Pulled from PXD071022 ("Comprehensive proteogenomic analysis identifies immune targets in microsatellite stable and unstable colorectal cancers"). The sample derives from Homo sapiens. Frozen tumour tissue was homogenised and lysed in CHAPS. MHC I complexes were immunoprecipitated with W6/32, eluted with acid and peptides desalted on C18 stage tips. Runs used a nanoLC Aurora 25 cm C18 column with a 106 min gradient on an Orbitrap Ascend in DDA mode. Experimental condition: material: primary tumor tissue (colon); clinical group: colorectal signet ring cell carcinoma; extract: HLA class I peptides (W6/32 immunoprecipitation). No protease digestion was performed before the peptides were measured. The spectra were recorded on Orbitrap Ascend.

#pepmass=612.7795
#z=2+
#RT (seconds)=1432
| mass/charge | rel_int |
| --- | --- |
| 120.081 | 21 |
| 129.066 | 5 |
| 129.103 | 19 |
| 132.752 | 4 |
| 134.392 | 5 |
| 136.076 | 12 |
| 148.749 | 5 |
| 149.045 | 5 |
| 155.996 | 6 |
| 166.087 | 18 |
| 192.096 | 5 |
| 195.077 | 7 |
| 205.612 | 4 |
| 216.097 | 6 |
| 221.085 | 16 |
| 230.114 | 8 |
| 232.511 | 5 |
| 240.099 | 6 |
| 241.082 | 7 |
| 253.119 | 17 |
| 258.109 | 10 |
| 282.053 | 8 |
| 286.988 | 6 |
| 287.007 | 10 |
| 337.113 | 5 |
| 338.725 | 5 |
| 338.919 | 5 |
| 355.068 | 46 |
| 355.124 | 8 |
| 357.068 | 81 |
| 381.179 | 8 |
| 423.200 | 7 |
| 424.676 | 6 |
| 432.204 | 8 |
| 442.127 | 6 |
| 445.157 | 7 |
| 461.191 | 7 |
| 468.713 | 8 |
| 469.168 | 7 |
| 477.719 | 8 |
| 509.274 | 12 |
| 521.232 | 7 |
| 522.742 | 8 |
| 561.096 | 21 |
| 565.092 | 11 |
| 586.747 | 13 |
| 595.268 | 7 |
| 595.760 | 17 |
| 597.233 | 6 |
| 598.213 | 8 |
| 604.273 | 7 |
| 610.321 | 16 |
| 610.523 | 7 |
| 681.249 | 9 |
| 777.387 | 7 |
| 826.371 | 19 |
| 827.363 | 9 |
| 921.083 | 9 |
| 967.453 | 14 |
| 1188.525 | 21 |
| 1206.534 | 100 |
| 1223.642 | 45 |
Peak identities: 120.081 -> imm. F; 166.087 -> y1; 230.114 -> a2; 240.099 -> b2-H2O; 241.082 -> b2-NH3; 253.119 -> y2; 258.109 -> b2; 355.124 -> b3-NH3; 381.179 -> y3; 469.168 -> b4-NH3; 477.719 -> b8-H2O²⁺; 509.274 -> y4; 521.232 -> b9-H2O²⁺; 597.233 -> b5-H2O; 598.213 -> b5-NH3; 610.321 -> y5; 826.371 -> b7-H2O; 827.363 -> b7-NH3; 967.453 -> y8
What it could be:
#1 QENNETKQSF [0.99]
Modified residues: none
Elemental formula: C50H77N15O21
Error: +2.1 ppm
Matched intensity: 26%
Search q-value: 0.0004
Taxon: Homo sapiens
Observed mass: 1223.544 Da
Order not shown by the fragments: Q1-E2, N3-E5